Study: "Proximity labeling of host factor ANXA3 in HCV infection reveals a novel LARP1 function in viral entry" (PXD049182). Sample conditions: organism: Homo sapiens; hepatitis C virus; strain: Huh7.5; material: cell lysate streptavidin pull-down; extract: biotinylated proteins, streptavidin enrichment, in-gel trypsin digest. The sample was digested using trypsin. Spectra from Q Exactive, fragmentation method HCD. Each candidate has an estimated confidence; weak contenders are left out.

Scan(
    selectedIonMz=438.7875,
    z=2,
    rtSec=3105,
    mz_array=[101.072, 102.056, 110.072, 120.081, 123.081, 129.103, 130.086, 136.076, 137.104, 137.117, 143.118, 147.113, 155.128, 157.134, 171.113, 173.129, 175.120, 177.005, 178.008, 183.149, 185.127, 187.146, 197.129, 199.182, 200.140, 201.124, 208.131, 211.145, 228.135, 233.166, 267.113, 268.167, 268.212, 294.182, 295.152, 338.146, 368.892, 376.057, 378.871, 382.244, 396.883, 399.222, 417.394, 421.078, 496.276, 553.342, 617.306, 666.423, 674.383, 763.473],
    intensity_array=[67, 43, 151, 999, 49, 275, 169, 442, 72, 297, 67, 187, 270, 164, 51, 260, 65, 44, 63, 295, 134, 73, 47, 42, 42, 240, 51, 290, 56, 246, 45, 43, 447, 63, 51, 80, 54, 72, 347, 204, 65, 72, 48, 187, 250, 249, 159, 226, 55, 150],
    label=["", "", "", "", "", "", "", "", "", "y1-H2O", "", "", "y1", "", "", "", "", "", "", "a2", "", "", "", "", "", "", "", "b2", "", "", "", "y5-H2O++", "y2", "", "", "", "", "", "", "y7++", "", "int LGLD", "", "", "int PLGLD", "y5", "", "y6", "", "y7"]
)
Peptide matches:
  IPLGLDLK[+8.0142] (very high)
Modifications: a heavy SILAC label on K8
Formula: C35[13C]6H73N7[15N]2O11
Precursor error: +3.8 ppm
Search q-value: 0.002
From protein: SURP and G-patch domain-containing protein 2 (SUGP2, Q8IX01)
Location: 298-305
Neutral mass: 875.560 Da